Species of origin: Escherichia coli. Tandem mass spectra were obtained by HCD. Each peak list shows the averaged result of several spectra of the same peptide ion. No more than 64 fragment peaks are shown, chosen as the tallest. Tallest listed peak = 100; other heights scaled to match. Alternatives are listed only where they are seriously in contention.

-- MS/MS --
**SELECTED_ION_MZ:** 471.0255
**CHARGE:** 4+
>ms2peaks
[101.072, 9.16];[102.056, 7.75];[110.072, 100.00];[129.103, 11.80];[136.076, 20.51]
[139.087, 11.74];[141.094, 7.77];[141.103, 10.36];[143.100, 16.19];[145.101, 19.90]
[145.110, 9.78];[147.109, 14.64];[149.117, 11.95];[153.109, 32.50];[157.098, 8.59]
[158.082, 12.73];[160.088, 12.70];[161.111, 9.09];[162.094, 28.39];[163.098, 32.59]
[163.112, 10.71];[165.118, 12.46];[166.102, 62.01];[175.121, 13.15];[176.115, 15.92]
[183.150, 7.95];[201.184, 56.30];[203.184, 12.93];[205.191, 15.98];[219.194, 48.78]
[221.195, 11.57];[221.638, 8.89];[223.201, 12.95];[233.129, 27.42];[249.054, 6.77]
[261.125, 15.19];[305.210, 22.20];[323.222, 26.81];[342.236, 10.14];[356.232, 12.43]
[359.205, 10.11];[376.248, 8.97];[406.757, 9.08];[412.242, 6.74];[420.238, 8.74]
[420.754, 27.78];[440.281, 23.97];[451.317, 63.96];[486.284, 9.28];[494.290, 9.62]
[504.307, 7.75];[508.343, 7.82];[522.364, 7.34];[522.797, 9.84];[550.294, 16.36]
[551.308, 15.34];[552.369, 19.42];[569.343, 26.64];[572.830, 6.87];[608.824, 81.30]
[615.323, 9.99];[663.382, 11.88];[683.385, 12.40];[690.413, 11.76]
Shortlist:
  (itraq8)-RLHEFGGDITK(itraq8), confident
Protein match: Serine/threonine kinase YeaG (yeaG, P0ACY3)
Position in protein: 183-193
Organism: Escherichia coli
Order not fixed by the main ion series: R1-H3
Labelled peaks: 102.056: immonium E, 110.072: immonium H, 305.210: intact tag, 356.232: b3²⁺, 412.242: b4-NH3²⁺, 420.754: b4²⁺, 451.317: y1, 494.290: b5²⁺, 522.797: b6²⁺, 551.308: b7²⁺, 552.369: y2, 608.824: b8²⁺